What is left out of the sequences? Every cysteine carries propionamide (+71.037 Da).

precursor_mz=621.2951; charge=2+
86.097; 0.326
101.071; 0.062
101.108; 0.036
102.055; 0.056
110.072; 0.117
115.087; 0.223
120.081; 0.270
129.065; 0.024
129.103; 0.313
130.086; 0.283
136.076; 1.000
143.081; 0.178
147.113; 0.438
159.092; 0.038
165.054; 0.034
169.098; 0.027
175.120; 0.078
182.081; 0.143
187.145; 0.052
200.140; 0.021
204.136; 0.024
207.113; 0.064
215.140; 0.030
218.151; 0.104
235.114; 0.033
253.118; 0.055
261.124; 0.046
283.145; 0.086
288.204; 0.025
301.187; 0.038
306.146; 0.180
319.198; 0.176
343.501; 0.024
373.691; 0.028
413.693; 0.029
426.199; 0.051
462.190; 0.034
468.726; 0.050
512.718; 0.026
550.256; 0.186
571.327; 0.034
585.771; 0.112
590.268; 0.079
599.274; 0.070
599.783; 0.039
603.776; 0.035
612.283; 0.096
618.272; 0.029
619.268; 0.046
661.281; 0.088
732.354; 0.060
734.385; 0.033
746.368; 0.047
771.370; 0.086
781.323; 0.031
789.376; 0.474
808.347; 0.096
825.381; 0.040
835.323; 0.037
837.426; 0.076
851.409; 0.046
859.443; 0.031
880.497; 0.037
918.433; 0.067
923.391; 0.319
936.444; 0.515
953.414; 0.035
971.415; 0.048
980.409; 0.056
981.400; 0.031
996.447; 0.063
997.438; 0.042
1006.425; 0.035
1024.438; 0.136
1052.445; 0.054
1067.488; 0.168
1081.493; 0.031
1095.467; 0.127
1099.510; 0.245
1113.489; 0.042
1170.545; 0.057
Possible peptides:
1) AAYFGIYDTAK, carrying a sodium ion in place of a proton (+21.982 Da) at an undetermined site | 0.90
Protein: ADP/ATP translocase 2 (SLC25A5, P05141) | Location: 189-199 | Species: Homo sapiens | Precursor neutral mass: 1240.576 Da
Fragment assignments: imm L/I at 86.097 | imm K at 101.108 | a2 at 115.087 | imm F at 120.081 | y1-H2O at 129.103 | y1-NH3 at 130.086 | imm Y at 136.076 | b2 at 143.081 | y1 at 147.113 | y2-H2O at 200.140 | y2 at 218.151 | y3-H2O at 301.187 | b3 at 306.146 | y3 at 319.198 | y8++ at 468.726 | y9++ at 550.256 | y10++ at 585.771 | precursor-H2O++ at 612.283 | y5 at 619.268 | y6 at 732.354 | y7-H2O at 771.370 | y7 at 789.376 | y8-H2O at 918.433 | b8 at 923.391 | y8 at 936.444 | a9 at 996.447 | b9-H2O at 1006.425 | b9 at 1024.438 | a10 at 1067.488 | y9-H2O at 1081.493 | b10 at 1095.467 | y9 at 1099.510 | y10 at 1170.545

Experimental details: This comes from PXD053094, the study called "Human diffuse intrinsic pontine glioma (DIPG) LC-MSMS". Organism: Homo sapiens. Sample conditions: material: anti-Flag immunoprecipitate from whole-cell lysate; extract: Flag affinity pull-down, SDS-PAGE gel bands. Peptides were produced with trypsin as the protease. Acquired on Q Exactive HF with HCD.